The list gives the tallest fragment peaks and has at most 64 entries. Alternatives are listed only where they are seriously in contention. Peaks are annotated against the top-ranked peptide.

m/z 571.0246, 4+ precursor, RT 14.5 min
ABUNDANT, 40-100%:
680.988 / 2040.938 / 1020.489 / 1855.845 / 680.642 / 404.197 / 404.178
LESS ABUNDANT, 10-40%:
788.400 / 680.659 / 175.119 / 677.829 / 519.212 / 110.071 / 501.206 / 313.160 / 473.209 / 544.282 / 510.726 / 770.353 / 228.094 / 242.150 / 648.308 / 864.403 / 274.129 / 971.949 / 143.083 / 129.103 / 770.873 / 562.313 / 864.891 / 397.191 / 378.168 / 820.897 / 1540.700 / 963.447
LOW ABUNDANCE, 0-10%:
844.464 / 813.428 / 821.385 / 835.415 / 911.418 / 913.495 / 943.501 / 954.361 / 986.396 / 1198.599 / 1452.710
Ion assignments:
mz,ion
175.12,y1
404.20,y4
519.21,y5
788.40,y7
544.28,y10++
770.35,y14++
820.90,y15++
864.40,y16++
1855.85,y18
971.95,y19++
648.31,y19+++
1020.49,y20++
680.66,y20+++
143.08,b2
242.15,b3
501.21,y5-H2O
1198.60,y11-H2O
963.45,y19-NH3++
110.07,immonium H
Rank 1: AAVPSGASTGEHEAVELRDGGDR, probability 99%
Formula: C92H149N31O37; Calculated mass: 2280.0731 Da; Mass error: -1.7 ppm; Share of listed intensity explained: 47%; Backbone bonds with an ion: 12 of 22; Measured neutral mass: 2280.069 Da; Stretches of unproven order: G6-A7, G10-E13, A14-E16, L17-R18, G20-D22

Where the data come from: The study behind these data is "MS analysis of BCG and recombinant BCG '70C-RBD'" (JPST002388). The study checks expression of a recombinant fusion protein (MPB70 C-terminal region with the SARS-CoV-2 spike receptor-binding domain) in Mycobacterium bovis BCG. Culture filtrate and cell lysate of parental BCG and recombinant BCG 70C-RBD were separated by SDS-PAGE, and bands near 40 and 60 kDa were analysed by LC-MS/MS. Experimental condition: organism: Mycobacterium bovis BCG; medium: Sauton medium; extract: SDS-PAGE gel band, in-gel trypsin digest. The proteins were cleaved with trypsin. These spectra were measured on TripleTOF 5600.